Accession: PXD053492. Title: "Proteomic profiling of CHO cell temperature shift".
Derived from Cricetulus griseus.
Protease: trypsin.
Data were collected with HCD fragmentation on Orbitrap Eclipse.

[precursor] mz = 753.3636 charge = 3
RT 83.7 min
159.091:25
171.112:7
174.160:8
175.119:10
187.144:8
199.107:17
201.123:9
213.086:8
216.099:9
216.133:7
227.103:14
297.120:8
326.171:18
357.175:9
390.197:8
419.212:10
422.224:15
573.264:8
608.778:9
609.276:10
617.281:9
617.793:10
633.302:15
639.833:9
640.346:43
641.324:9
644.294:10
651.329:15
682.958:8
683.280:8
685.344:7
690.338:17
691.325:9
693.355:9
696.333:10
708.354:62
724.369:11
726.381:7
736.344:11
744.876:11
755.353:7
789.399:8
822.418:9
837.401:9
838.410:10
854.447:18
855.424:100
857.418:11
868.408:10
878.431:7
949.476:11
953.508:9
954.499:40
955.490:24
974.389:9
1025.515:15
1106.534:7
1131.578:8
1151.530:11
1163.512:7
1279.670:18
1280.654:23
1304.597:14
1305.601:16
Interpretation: DKNFQWANTGAAVFGTQSTSK
Assignment confidence: 90%
Next best: -
Modifications: none
Elemental formula: C99H148N28O33
Calculated monoisotopic mass: 2257.0764 Da
Neutral mass: 2257.069 Da
Stretches of unproven order: D1-Q5, W6-A11, T16-Q17, S18-K21
Assigned peaks:
159.091:25 Imm-W
171.112:7 internal-AV
174.160:8 unknown
175.119:10 unknown
187.144:8 unknown
199.107:17 unknown
201.123:9 unknown
213.086:8 unknown
216.099:9 internal-NT
216.133:7 a(2)
227.103:14 b(2)-NH3
297.120:8 unknown
326.171:18 y(6)^2
357.175:9 unknown
390.197:8 unknown
419.212:10 y(8)-H2O^2
422.224:15 y(4)
573.264:8 b(10)-NH3^2
608.778:9 b(11)-NH3^2
609.276:10 b(11)-NH3^2 13C
617.281:9 b(11)^2
617.793:10 unknown
633.302:15 b(5)
639.833:9 unknown
640.346:43 unknown
641.324:9 unknown
644.294:10 b(12)-NH3^2
651.329:15 y(6)
682.958:8 unknown
683.280:8 unknown
685.344:7 unknown
690.338:17 y(7)-H2O
691.325:9 y(7)-NH3
693.355:9 unknown
696.333:10 unknown
708.354:62 y(7)
724.369:11 unknown
726.381:7 unknown
736.344:11 unknown
744.876:11 unknown
755.353:7 unknown
789.399:8 unknown
822.418:9 unknown
837.401:9 y(8)-H2O
838.410:10 y(8)-NH3
854.447:18 unknown
855.424:100 y(8)
857.418:11 unknown
868.408:10 y(17)-H2O^2
878.431:7 unknown
949.476:11 unknown
953.508:9 unknown
954.499:40 y(9)
955.490:24 unknown
974.389:9 unknown
1025.515:15 y(10)
1106.534:7 unknown
1131.578:8 unknown
1151.530:11 unknown
1163.512:7 unknown
1279.670:18 unknown
1280.654:23 unknown
1304.597:14 b(12)
1305.601:16 b(12) 13C